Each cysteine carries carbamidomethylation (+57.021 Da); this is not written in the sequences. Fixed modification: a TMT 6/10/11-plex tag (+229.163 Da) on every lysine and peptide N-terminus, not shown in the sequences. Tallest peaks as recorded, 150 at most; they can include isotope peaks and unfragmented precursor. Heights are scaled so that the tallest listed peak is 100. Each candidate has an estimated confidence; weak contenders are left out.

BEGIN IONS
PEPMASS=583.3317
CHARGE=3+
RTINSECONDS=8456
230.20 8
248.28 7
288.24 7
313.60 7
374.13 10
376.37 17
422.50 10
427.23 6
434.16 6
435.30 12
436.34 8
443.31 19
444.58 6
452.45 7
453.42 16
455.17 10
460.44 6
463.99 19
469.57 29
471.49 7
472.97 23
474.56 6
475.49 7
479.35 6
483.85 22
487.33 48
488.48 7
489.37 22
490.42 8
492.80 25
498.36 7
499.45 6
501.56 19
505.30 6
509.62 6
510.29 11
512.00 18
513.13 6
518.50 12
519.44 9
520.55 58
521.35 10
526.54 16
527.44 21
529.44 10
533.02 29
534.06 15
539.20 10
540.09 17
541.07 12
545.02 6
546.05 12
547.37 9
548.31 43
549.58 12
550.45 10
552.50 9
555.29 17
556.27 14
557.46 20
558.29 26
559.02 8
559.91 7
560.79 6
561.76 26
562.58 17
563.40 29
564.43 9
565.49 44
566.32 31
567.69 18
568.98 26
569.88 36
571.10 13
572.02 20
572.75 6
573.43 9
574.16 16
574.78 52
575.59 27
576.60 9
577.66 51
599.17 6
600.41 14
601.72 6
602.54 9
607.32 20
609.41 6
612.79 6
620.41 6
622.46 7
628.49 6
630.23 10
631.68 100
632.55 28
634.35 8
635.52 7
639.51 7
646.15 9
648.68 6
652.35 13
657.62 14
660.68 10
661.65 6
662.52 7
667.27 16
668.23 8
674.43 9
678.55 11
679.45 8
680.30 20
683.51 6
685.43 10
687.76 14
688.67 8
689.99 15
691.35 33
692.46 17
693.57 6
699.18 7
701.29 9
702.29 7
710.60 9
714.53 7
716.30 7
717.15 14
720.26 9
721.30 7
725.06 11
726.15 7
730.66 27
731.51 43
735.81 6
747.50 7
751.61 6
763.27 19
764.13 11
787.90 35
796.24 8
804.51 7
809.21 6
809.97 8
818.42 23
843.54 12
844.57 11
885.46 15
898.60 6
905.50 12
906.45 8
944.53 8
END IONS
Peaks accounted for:
288.24  y2
435.30  y3
563.40  y4
691.35  y5
804.51  y6
905.50  y7
453.42  y7²⁺
843.54  b5
944.53  b6
472.97  b6²⁺
529.44  b7²⁺
657.62  b9²⁺
787.90  b11²⁺
520.55  b7-H2O²⁺
577.66  prec-H2O³⁺
564.43  y4 13C
692.46  y5 13C
906.45  y7 13C
Assignment: EEEIITLQQFLR (very likely)
Formula: C76[13C]4H131N18[15N]O24
Explained intensity: 16%
Cleavages seen: 7 of 11
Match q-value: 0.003
Protein: Zinc finger protein basonuclin-2 (BNC2, Q6ZN30)
Protein's organism: Homo sapiens
Neutral mass: 1746.973 Da
Order not fixed by the main ion series: E1-I5

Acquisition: Taxon: Homo sapiens. enzyme=trypsin. For these measurements the instrument was Orbitrap Fusion Lumos and fragmentation was done by CID. Fragment tolerance: 0.5 m/z.